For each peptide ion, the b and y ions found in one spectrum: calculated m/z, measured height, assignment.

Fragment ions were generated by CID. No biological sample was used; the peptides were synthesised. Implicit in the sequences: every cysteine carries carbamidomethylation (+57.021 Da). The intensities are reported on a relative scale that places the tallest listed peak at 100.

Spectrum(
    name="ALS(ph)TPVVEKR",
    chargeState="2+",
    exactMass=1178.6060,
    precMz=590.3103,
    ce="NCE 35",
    peaks=[
    (175.1190,8,"y1"),
    (185.1284,12,"b2"),
    (303.2139,79,"y2"),
    (315.7003,1,"y5++"),
    (352.1268,17,"b3"),
    (364.2267,5,"y6++"),
    (414.7505,55,"y7++"),
    (432.2565,60,"y3"),
    (453.1745,2,"b4"),
    (498.2497,34,"y8++"),
    (503.2545,2,"b9++"),
    (531.3250,24,"y4"),
    (550.2272,11,"b5"),
    (554.7917,3,"y9++"),
    (630.3933,2,"y5"),
    (649.2957,6,"b6"),
    (727.4461,100,"y6"),
    (828.4938,66,"y7"),
    (877.4067,7,"b8"),
    (995.4921,10,"y8"),
    (1005.5016,2,"b9")
]
)

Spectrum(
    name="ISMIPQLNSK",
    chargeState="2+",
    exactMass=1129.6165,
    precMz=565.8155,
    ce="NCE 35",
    peaks=[
    (201.1234,3,"b2"),
    (332.1638,15,"b3"),
    (343.6952,3,"y6++"),
    (348.1878,1,"y3"),
    (400.2372,2,"y7++"),
    (445.2479,20,"b4"),
    (461.2718,2,"y4"),
    (465.7575,5,"y8++"),
    (509.2735,3,"y9++"),
    (542.3007,2,"b5"),
    (589.3304,2,"y5"),
    (670.3593,1,"b6"),
    (686.3832,100,"y6"),
    (783.4433,2,"b7"),
    (799.4672,13,"y7"),
    (897.4863,1,"b8"),
    (930.5077,14,"y8"),
    (984.5182,2,"b9"),
    (1017.5397,4,"y9")
]
)

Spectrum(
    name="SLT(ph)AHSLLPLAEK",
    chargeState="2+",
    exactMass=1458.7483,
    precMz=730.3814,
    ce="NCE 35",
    peaks=[
    (276.1554,7,"y2"),
    (339.1364,2,"b6++"),
    (347.1925,10,"y3"),
    (382.1374,6,"b3"),
    (395.6784,2,"b7++"),
    (435.7684,5,"y8++"),
    (452.2204,3,"b8++"),
    (453.1745,3,"b4"),
    (460.2766,3,"y4"),
    (500.7468,5,"b9++"),
    (504.2979,24,"y9++"),
    (539.8164,38,"y10++"),
    (557.3293,100,"y5"),
    (590.2334,22,"b5"),
    (592.8074,8,"b11++"),
    (630.3234,24,"y11++"),
    (657.3287,9,"b12++"),
    (670.4134,39,"y6"),
    (677.2654,10,"b6"),
    (686.8654,8,"y12++"),
    (783.4974,24,"y7"),
    (790.3495,11,"b7"),
    (870.5295,82,"y8"),
    (903.4335,37,"b8"),
    (1000.4863,5,"b9"),
    (1007.5884,64,"y9"),
    (1078.6255,21,"y10"),
    (1113.5704,11,"b10"),
    (1184.6075,10,"b11"),
    (1259.6395,3,"y11"),
    (1313.6501,11,"b12")
]
)

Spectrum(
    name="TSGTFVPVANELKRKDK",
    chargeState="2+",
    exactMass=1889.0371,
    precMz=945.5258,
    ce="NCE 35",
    peaks=[
    (347.1561,1,"b4"),
    (390.2347,1,"y3"),
    (494.2245,3,"b5"),
    (546.3358,6,"y4"),
    (551.3224,1,"y9++"),
    (593.2930,7,"b6"),
    (649.3830,10,"y11++"),
    (674.4308,3,"y5"),
    (690.3457,4,"b7"),
    (698.9172,10,"y12++"),
    (750.9121,2,"b14++"),
    (772.4514,6,"y13++"),
    (787.5148,8,"y6"),
    (789.4141,2,"b8"),
    (814.9596,29,"b15++"),
    (822.9752,5,"y14++"),
    (851.4860,15,"y15++"),
    (860.4512,3,"b9"),
    (872.4730,100,"b16++"),
    (895.0020,1,"y16++"),
    (916.5574,4,"y7"),
    (1030.6003,5,"y8"),
    (1101.6375,9,"y9"),
    (1103.5367,2,"b11"),
    (1200.7059,3,"y10"),
    (1297.7587,91,"y11"),
    (1344.7158,2,"b13"),
    (1396.8270,7,"y12"),
    (1500.8169,3,"b14"),
    (1543.8955,2,"y13")
]
)

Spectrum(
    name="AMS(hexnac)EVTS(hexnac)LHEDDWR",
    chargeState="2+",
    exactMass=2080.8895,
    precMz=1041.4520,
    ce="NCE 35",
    peaks=[
    (361.1983,4,"y2"),
    (720.2947,1,"y5"),
    (857.3536,1,"y6"),
    (940.4133,100,"y12++"),
    (1721.7058,1,"b12"),
    (1879.8192,3,"y12")
]
)

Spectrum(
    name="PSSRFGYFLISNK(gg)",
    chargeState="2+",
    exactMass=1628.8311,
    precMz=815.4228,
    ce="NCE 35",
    peaks=[
    (261.1557,14,"y1"),
    (375.1987,11,"y2"),
    (428.2252,5,"b4"),
    (462.2307,39,"y3"),
    (471.7271,2,"b8++"),
    (528.2691,2,"b9++"),
    (575.3148,20,"y4"),
    (628.3271,1,"b11++"),
    (632.3151,4,"b6"),
    (685.3486,2,"b12++"),
    (688.3988,10,"y5"),
    (723.3804,5,"y11++"),
    (766.8964,5,"y12++"),
    (795.3784,14,"b7"),
    (835.4672,7,"y6"),
    (942.4468,18,"b8"),
    (998.5306,3,"y7"),
    (1055.5309,34,"b9"),
    (1168.6150,100,"b10"),
    (1202.6205,2,"y9"),
    (1255.6470,13,"b11"),
    (1369.6899,14,"b12")
]
)

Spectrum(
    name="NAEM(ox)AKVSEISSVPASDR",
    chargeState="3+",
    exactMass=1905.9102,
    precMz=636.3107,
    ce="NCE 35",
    peaks=[
    (273.1375,8,"y5++"),
    (377.1779,1,"y3"),
    (409.7038,1,"y8++"),
    (448.2150,2,"y4"),
    (466.2458,2,"y9++"),
    (488.7238,3,"b9++"),
    (545.2678,100,"y5"),
    (574.2831,4,"y11++"),
    (588.7819,6,"b11++"),
    (623.8173,10,"y12++"),
    (644.3362,5,"y6"),
    (661.2974,4,"b6"),
    (681.8321,27,"b13++"),
    (731.3682,7,"y7"),
    (760.3658,4,"b7"),
    (809.3931,2,"b16++"),
    (818.4003,9,"y8"),
    (847.3978,2,"b8"),
    (976.4404,3,"b9"),
    (1089.5245,1,"b10"),
    (1362.6570,3,"b13")
]
)

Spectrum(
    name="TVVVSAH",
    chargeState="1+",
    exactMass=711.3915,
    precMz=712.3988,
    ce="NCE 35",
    peaks=[
    (201.1234,2,"b2"),
    (227.1139,27,"y2"),
    (300.1918,25,"b3"),
    (314.1459,97,"y3"),
    (399.2602,19,"b4"),
    (413.2143,100,"y4"),
    (486.2922,14,"b5"),
    (512.2827,88,"y5"),
    (557.3293,55,"b6"),
    (611.3511,3,"y6")
]
)

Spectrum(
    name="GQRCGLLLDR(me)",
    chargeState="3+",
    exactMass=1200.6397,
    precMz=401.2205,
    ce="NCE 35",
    peaks=[
    (186.0873,6,"b2"),
    (189.1346,6,"y1"),
    (209.1264,5,"y3++"),
    (265.6685,32,"y4++"),
    (280.1239,1,"b5++"),
    (304.1616,29,"y2"),
    (322.2105,36,"y5++"),
    (336.6660,49,"b6++"),
    (342.1884,3,"b3"),
    (393.2080,57,"b7++"),
    (417.2456,100,"y3"),
    (430.7366,2,"y7++"),
    (449.7500,16,"b8++"),
    (502.2191,2,"b4"),
    (507.2635,2,"b9++"),
    (508.7871,13,"y8++"),
    (530.3297,64,"y4"),
    (559.2405,3,"b5"),
    (643.4138,2,"y5"),
    (672.3246,19,"b6"),
    (785.4087,3,"b7")
]
)

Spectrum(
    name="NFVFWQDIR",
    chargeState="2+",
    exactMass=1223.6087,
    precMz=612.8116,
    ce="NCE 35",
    peaks=[
    (175.1190,2,"y1"),
    (262.1186,26,"b2"),
    (288.2030,10,"y2"),
    (361.1870,59,"b3"),
    (403.2299,8,"y3"),
    (432.7218,1,"y6++"),
    (482.2560,4,"y7++"),
    (508.2554,13,"b4"),
    (531.2885,15,"y4"),
    (555.7902,4,"y8++"),
    (694.3348,6,"b5"),
    (717.3679,40,"y5"),
    (822.3933,4,"b6"),
    (864.4363,100,"y6"),
    (937.4203,8,"b7"),
    (963.5047,54,"y7"),
    (1050.5044,4,"b8")
]
)

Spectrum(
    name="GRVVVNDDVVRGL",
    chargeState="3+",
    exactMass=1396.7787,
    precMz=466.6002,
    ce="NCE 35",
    peaks=[
    (189.1234,3,"y2"),
    (214.1299,1,"b2"),
    (222.6501,1,"y4++"),
    (256.1712,1,"b5++"),
    (272.1843,8,"y5++"),
    (313.1983,5,"b3"),
    (329.6978,5,"y6++"),
    (345.2245,19,"y3"),
    (370.7061,13,"b7++"),
    (387.2112,9,"y7++"),
    (412.2667,6,"b4"),
    (428.2196,51,"b8++"),
    (444.2929,100,"y4"),
    (477.7538,56,"b9++"),
    (493.7669,2,"y9++"),
    (511.3351,11,"b5"),
    (527.2880,15,"b10++"),
    (543.3613,24,"y5"),
    (592.8353,3,"y11++"),
    (605.3386,21,"b11++"),
    (625.3780,8,"b6"),
    (633.8493,13,"b12++"),
    (658.3882,9,"y6"),
    (670.8859,19,"y12++"),
    (740.4050,4,"b7"),
    (773.4152,3,"y7"),
    (855.4319,15,"b8")
]
)

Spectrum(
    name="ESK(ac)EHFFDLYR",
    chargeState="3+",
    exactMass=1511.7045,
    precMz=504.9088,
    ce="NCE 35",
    peaks=[
    (175.1190,1,"y1"),
    (226.1368,3,"y3++"),
    (283.6503,6,"y4++"),
    (338.1823,18,"y2"),
    (357.1845,10,"y5++"),
    (430.7187,5,"y6++"),
    (451.2664,80,"y3"),
    (499.2481,100,"y7++"),
    (563.7695,51,"y8++"),
    (566.2933,52,"y4"),
    (648.8222,7,"y9++"),
    (713.3617,8,"y5"),
    (860.4301,2,"y6")
]
)

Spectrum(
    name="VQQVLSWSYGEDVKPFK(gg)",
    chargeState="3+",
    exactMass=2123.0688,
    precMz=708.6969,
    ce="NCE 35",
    peaks=[
    (228.1343,5,"b2"),
    (261.1557,3,"y1"),
    (356.1928,4,"b3"),
    (455.2613,3,"b4"),
    (505.2769,10,"y3"),
    (517.2693,2,"y8++"),
    (568.3453,4,"b5"),
    (598.8010,2,"y9++"),
    (633.3719,8,"y4"),
    (642.3170,5,"y10++"),
    (655.3774,2,"b6"),
    (732.4403,4,"y5"),
    (735.3566,3,"y11++"),
    (778.8726,6,"y12++"),
    (835.4147,10,"y13++"),
    (841.4567,2,"b7"),
    (847.4672,4,"y6"),
    (884.9489,8,"y14++"),
    (932.4674,1,"b16++"),
    (948.9781,100,"y15++"),
    (976.5098,2,"y7"),
    (1013.0074,2,"y16++"),
    (1033.5312,4,"y8"),
    (1196.5946,1,"y9"),
    (1392.6431,1,"b12")
]
)

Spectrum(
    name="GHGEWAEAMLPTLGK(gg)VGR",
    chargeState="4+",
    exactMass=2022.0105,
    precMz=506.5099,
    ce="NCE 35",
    peaks=[
    (175.1190,2,"y1"),
    (210.7943,1,"y5+++"),
    (232.1404,2,"y2"),
    (284.1191,3,"b5++"),
    (287.1770,1,"y4++"),
    (314.5224,2,"y8+++"),
    (315.6877,4,"y5++"),
    (319.6377,29,"b6++"),
    (331.2088,3,"y3"),
    (352.2171,5,"y9+++"),
    (372.2298,3,"y6++"),
    (381.1517,2,"b4"),
    (384.1590,50,"b7++"),
    (395.8973,12,"y10+++"),
    (419.6776,100,"b8++"),
    (422.7536,2,"y7++"),
    (462.5905,13,"y12+++"),
    (471.2800,90,"y8++"),
    (485.1978,27,"b9++"),
    (486.2695,35,"y13+++"),
    (527.8220,48,"y9++"),
    (541.7398,38,"b10++"),
    (548.2960,2,"y14+++"),
    (564.9436,3,"b15+++"),
    (567.2310,6,"b5"),
    (573.3467,3,"y4"),
    (590.2662,1,"b11++"),
    (591.3102,2,"y15+++"),
    (593.3423,68,"y10++"),
    (597.9664,4,"b16+++"),
    (610.3173,2,"y16+++"),
    (616.9736,2,"b17+++"),
    (628.8608,69,"y11++"),
    (638.2681,23,"b6"),
    (640.7900,2,"b12++"),
    (656.0036,2,"y17+++"),
    (693.3821,58,"y12++"),
    (697.3321,2,"b13++"),
    (725.8428,1,"b14++"),
    (728.9007,2,"y13++"),
    (767.3107,13,"b7"),
    (838.3478,6,"b8"),
    (941.5527,2,"y8"),
    (969.3883,3,"b9")
]
)